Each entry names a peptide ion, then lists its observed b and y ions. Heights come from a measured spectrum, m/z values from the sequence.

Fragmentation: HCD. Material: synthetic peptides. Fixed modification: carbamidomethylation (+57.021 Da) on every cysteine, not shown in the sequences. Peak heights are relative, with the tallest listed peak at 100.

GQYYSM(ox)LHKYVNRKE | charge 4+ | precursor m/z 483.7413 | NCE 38
pico m/z 148.060, int. 24 y1
pico m/z 186.087, int. 100 b2
pico m/z 276.155, int. 10 y2
pico m/z 323.188, int. 3 y5^2
pico m/z 349.151, int. 5 b3
pico m/z 358.533, int. 3 y8^3
pico m/z 396.228, int. 5 y9^3
pico m/z 404.719, int. 5 y6^2
pico m/z 432.257, int. 9 y3
pico m/z 445.240, int. 4 y10^3
pico m/z 468.767, int. 19 y7^2
pico m/z 474.250, int. 15 y11^3
pico m/z 528.605, int. 10 y12^3
pico m/z 537.296, int. 82 y8^2
pico m/z 546.299, int. 41 y4
pico m/z 593.838, int. 36 y9^2
pico m/z 645.368, int. 46 y5
pico m/z 667.356, int. 14 y10^2
pico m/z 710.872, int. 72 y11^2
pico m/z 792.404, int. 27 y12^2
pico m/z 808.431, int. 95 y6
pico m/z 936.526, int. 63 y7
pico m/z 1073.585, int. 22 y8
pico m/z 1186.669, int. 7 y9

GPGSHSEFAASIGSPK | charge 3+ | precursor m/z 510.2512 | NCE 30
pico m/z 147.113, int. 39 y1
pico m/z 155.081, int. 17 b2
pico m/z 212.103, int. 31 b3
pico m/z 244.166, int. 100 y2
pico m/z 251.155, int. 15 y5^2
pico m/z 294.671, int. 5 y6^2
pico m/z 299.135, int. 9 b4
pico m/z 331.198, int. 10 y3
pico m/z 388.219, int. 53 y4
pico m/z 400.172, int. 7 b8^2
pico m/z 435.691, int. 17 b9^2
pico m/z 436.194, int. 19 b5
pico m/z 439.243, int. 7 y9^2
pico m/z 501.303, int. 22 y5
pico m/z 514.725, int. 9 b11^2
pico m/z 588.335, int. 86 y6
pico m/z 652.269, int. 14 b7
pico m/z 659.372, int. 58 y7
pico m/z 687.836, int. 15 y14^2
pico m/z 730.409, int. 26 y8
pico m/z 799.337, int. 26 b8
pico m/z 870.374, int. 28 b9
pico m/z 877.478, int. 10 y9
pico m/z 941.411, int. 9 b10

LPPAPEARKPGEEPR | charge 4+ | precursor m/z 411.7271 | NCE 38
pico m/z 175.119, int. 38 y1
pico m/z 211.144, int. 12 b2
pico m/z 272.172, int. 93 y2
pico m/z 401.214, int. 7 y3
pico m/z 422.558, int. 40 y11^3
pico m/z 520.286, int. 36 y9^2
pico m/z 584.807, int. 21 y10^2
pico m/z 587.278, int. 6 y5
pico m/z 633.333, int. 100 y11^2
pico m/z 668.852, int. 30 y12^2
pico m/z 684.331, int. 17 y6
pico m/z 717.378, int. 16 y13^2
pico m/z 812.426, int. 9 y7

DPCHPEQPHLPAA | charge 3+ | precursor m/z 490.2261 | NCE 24
pico m/z 161.092, int. 11 y2
pico m/z 213.087, int. 5 b2
pico m/z 258.145, int. 51 y3
pico m/z 303.174, int. 1 y6^2
pico m/z 368.640, int. 5 b6^2
pico m/z 371.229, int. 4 y4
pico m/z 373.118, int. 2 b3
pico m/z 431.725, int. 6 y8^2
pico m/z 432.669, int. 7 b7^2
pico m/z 480.251, int. 20 y9^2
pico m/z 508.288, int. 9 y5
pico m/z 510.177, int. 13 b4
pico m/z 549.725, int. 50 b9^2
pico m/z 605.341, int. 10 y6
pico m/z 606.267, int. 68 b10^2
pico m/z 628.796, int. 27 y11^2
pico m/z 654.793, int. 15 b11^2
pico m/z 677.322, int. 10 y12^2
pico m/z 690.312, int. 100 b12^2
pico m/z 733.399, int. 2 y7
pico m/z 736.272, int. 2 b6
pico m/z 864.331, int. 4 b7
pico m/z 1098.442, int. 2 b9

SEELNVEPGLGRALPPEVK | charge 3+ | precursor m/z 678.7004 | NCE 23
pico m/z 147.113, int. 3 y1
pico m/z 217.082, int. 31 b2
pico m/z 246.181, int. 2 y2
pico m/z 346.124, int. 39 b3
pico m/z 459.209, int. 15 b4
pico m/z 569.329, int. 7 y5
pico m/z 573.251, int. 9 b5
pico m/z 617.369, int. 61 y12^2
pico m/z 672.320, int. 50 b6
pico m/z 681.891, int. 100 y13^2
pico m/z 731.425, int. 45 y14^2
pico m/z 788.446, int. 99 y15^2
pico m/z 844.988, int. 50 y16^2
pico m/z 909.510, int. 47 y17^2

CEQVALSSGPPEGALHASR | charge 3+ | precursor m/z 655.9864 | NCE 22
pico m/z 290.081, int. 30 b2
pico m/z 356.198, int. 4 y7^2
pico m/z 418.139, int. 31 b3
pico m/z 470.247, int. 3 y4
pico m/z 517.208, int. 34 b4
pico m/z 517.773, int. 52 y10^2
pico m/z 546.283, int. 32 y11^2
pico m/z 583.331, int. 4 y5
pico m/z 588.245, int. 23 b5
pico m/z 589.799, int. 29 y12^2
pico m/z 633.315, int. 91 y13^2
pico m/z 689.857, int. 60 y14^2
pico m/z 701.329, int. 26 b6
pico m/z 711.390, int. 7 y7
pico m/z 725.376, int. 100 y15^2
pico m/z 774.910, int. 52 y16^2
pico m/z 788.361, int. 7 b7
pico m/z 838.939, int. 55 y17^2
pico m/z 840.432, int. 5 y8
pico m/z 852.904, int. 5 b17^2
pico m/z 875.393, int. 4 b8
pico m/z 932.414, int. 6 b9
pico m/z 937.485, int. 12 y9
pico m/z 1034.538, int. 6 y10

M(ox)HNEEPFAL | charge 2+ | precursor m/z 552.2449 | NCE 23
pico m/z 132.102, int. 30 y1
pico m/z 203.139, int. 59 y2
pico m/z 285.102, int. 3 b2
pico m/z 350.207, int. 4 y3
pico m/z 377.645, int. 47 b6^2
pico m/z 447.260, int. 28 y4
pico m/z 451.179, int. 35 b7^2
pico m/z 486.698, int. 100 b8^2
pico m/z 528.187, int. 5 b4
pico m/z 657.230, int. 62 b5
pico m/z 754.282, int. 12 b6
pico m/z 901.351, int. 90 b7
pico m/z 972.388, int. 51 b8

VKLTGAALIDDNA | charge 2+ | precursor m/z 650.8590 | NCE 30
pico m/z 204.098, int. 28 y2
pico m/z 228.171, int. 16 b2
pico m/z 319.125, int. 8 y3
pico m/z 321.203, int. 2 b7^2
pico m/z 341.255, int. 10 b3
pico m/z 377.745, int. 8 b8^2
pico m/z 434.152, int. 12 y4
pico m/z 434.287, int. 4 b9^2
pico m/z 442.302, int. 10 b4
pico m/z 491.800, int. 6 b10^2
pico m/z 499.324, int. 6 b5
pico m/z 547.236, int. 9 y5
pico m/z 549.314, int. 8 b11^2
pico m/z 570.361, int. 20 b6
pico m/z 606.335, int. 4 b12^2
pico m/z 641.398, int. 49 b7
pico m/z 660.320, int. 4 y6
pico m/z 731.357, int. 3 y7
pico m/z 754.482, int. 100 b8
pico m/z 859.416, int. 1 y9
pico m/z 867.566, int. 45 b9
pico m/z 960.463, int. 2 y10
pico m/z 982.593, int. 17 b10
pico m/z 1073.547, int. 2 y11
pico m/z 1097.620, int. 25 b11
pico m/z 1201.642, int. 1 y12

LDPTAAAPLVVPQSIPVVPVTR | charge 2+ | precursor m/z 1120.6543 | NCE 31
pico m/z 175.119, int. 3 y1
pico m/z 472.288, int. 25 y4
pico m/z 498.256, int. 7 b5
pico m/z 569.293, int. 21 b6
pico m/z 571.356, int. 4 y5
pico m/z 640.330, int. 49 b7
pico m/z 737.383, int. 2 b8
pico m/z 767.477, int. 37 y7
pico m/z 800.993, int. 5 y15^2
pico m/z 850.467, int. 4 b9
pico m/z 880.561, int. 2 y8
pico m/z 949.535, int. 6 b10
pico m/z 967.594, int. 3 y9
pico m/z 1048.604, int. 9 b11
pico m/z 1192.705, int. 97 y11
pico m/z 1291.773, int. 31 y12
pico m/z 1390.842, int. 10 y13
pico m/z 1503.926, int. 5 y14
pico m/z 1600.979, int. 100 y15
pico m/z 1672.016, int. 13 y16
pico m/z 1743.053, int. 3 y17

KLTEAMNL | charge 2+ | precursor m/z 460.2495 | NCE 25
pico m/z 132.102, int. 43 y1
pico m/z 242.186, int. 9 b2
pico m/z 246.145, int. 34 y2
pico m/z 272.160, int. 1 b5^2
pico m/z 337.681, int. 3 b6^2
pico m/z 343.234, int. 8 b3
pico m/z 377.185, int. 5 y3
pico m/z 394.702, int. 2 b7^2
pico m/z 448.222, int. 1 y4
pico m/z 472.277, int. 12 b4
pico m/z 543.314, int. 100 b5
pico m/z 674.354, int. 71 b6
pico m/z 788.397, int. 53 b7

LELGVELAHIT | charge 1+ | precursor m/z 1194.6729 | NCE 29
pico m/z 233.150, int. 1 y2
pico m/z 243.134, int. 3 b2
pico m/z 356.218, int. 3 b3
pico m/z 370.208, int. 46 y3
pico m/z 413.239, int. 4 b4
pico m/z 441.246, int. 18 y4
pico m/z 512.308, int. 10 b5
pico m/z 554.330, int. 13 y5
pico m/z 641.350, int. 16 b6
pico m/z 683.372, int. 13 y6
pico m/z 754.435, int. 11 b7
pico m/z 782.441, int. 2 y7
pico m/z 825.472, int. 25 b8
pico m/z 839.462, int. 6 y8
pico m/z 952.546, int. 10 y9
pico m/z 962.531, int. 100 b9
pico m/z 1075.615, int. 85 b10
pico m/z 1081.589, int. 1 y10